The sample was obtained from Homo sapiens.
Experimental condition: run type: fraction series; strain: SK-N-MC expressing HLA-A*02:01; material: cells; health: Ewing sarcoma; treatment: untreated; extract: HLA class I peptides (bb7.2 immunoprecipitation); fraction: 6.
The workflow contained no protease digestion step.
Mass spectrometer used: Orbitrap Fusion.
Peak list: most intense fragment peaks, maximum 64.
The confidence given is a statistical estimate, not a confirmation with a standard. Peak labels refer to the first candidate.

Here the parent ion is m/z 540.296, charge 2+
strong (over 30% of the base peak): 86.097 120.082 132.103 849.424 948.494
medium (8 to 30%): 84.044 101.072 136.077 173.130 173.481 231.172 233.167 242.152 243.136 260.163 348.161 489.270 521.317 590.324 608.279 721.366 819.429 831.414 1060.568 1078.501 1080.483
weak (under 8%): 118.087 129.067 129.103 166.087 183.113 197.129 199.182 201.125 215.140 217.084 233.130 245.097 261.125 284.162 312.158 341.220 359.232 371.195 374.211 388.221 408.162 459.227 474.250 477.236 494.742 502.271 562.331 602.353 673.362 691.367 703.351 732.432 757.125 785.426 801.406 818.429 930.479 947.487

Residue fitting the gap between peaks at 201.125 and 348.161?
The gap is 147.036, which matches methionine (M) with oxidation, residue mass 147.035.

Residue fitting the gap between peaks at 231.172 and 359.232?
With a residue mass of 128.059, glutamine (Q) matches the gap of 128.060.

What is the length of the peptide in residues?
A total of 9 residues.

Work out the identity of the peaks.
132.103  y(1)
231.172  y(2)
359.232  y(3)
732.432  y(6)
201.125  b(2)
348.161  b(3)
608.279  b(5)
721.366  b(6)
849.424  b(7)
948.494  b(8)
341.220  y(3)-18
183.113  b(2)-18
284.162  b(3)-64
703.351  b(6)-18
785.426  b(7)-64
831.414  b(7)-18
930.479  b(8)-18
173.130  a(2)
233.130  int(PY-28)
242.152  int(LQ)
245.097  int(M[Oxidation]P)
261.125  int(PY)
374.211  int(PYL)
408.162  int(M[Oxidation]PY)
502.271  int(PYLQ)
84.044  imm Q-17
86.097  imm L/I
101.072  imm Q
136.077  imm Y

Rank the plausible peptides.
TVM[Oxidation]PYLQVL
Confidence: firm, 99%
Apparently also in the isolation window: FLSELTQQL (2+, m/z 539.79): y(2) 260.163, y(3) 388.221, b(4) 477.236, y(4) 489.270, b(5) 590.324, y(5) 602.353, b(6) 691.367, y(7) 818.429, b(7) 819.429, b(8) 947.487